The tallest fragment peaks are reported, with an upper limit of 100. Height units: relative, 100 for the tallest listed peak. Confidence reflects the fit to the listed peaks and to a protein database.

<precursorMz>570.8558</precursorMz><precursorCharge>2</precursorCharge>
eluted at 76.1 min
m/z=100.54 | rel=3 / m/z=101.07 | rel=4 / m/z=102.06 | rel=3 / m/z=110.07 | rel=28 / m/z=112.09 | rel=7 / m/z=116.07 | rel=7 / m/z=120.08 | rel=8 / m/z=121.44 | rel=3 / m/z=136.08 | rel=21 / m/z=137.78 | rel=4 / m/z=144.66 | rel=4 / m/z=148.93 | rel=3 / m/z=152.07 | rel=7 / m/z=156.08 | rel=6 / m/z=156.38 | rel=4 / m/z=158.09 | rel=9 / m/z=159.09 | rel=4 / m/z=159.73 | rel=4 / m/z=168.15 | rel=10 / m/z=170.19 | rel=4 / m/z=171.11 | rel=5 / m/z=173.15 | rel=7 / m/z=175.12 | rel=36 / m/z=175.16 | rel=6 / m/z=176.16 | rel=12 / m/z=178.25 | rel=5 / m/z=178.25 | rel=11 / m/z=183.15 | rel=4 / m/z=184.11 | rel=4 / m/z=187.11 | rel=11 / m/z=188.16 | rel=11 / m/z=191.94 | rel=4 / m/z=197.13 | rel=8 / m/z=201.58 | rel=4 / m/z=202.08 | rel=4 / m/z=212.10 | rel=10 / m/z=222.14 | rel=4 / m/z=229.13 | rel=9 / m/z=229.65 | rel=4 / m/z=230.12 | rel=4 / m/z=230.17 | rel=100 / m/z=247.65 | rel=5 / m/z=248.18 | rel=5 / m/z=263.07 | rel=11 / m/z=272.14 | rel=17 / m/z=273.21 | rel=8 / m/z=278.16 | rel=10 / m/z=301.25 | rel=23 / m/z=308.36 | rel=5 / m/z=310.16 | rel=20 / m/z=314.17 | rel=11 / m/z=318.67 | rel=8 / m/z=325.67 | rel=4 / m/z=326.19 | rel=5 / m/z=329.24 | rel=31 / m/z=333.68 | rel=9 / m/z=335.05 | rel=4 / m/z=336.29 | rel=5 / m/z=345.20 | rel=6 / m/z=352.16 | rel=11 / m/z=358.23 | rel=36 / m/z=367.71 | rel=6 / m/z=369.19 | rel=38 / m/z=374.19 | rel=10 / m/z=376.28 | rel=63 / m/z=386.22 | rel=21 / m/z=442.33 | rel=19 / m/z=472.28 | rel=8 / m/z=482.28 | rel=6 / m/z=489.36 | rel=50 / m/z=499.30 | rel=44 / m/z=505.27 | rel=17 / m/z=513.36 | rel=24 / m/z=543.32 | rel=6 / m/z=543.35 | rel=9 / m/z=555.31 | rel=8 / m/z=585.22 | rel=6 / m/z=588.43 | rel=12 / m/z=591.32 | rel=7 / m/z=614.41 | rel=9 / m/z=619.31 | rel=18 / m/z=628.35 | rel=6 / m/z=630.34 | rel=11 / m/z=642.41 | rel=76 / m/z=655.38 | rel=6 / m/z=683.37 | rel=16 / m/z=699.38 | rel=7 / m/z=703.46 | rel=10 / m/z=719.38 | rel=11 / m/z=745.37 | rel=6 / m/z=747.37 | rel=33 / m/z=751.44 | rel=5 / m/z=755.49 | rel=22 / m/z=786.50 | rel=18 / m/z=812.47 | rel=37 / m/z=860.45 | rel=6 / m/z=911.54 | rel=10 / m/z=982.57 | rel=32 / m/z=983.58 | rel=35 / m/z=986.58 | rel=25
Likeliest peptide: [TMT6plex]-VIAEIPNR, 99%
Theoretical neutral mass: 1139.6865 Da | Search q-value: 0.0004 | Organism: Desulfitobacterium hafniense | Order not shown by the fragments: P6-N7
Peak assignments: 175.12 y1, 386.22 y3, 499.30 y4, 628.35 y5, 699.38 y6, 812.47 y7, 329.24 b1, 442.33 b2, 513.36 b3, 642.41 b4, 755.49 b5, 158.09 y1-NH3, 272.14 y2-NH3, 369.19 y3-NH3, 482.28 y4-NH3, 301.25 a1, 614.41 a4, 314.17 int IAE, 102.06 E immonium, 112.09 R-NH3 immonium, 230.17 whole tag

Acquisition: Taxon: Desulfitobacterium hafniense DCB-2. Peptides were generated by digestion with trypsin. Instrument: Orbitrap Fusion Lumos; fragmentation: HCD.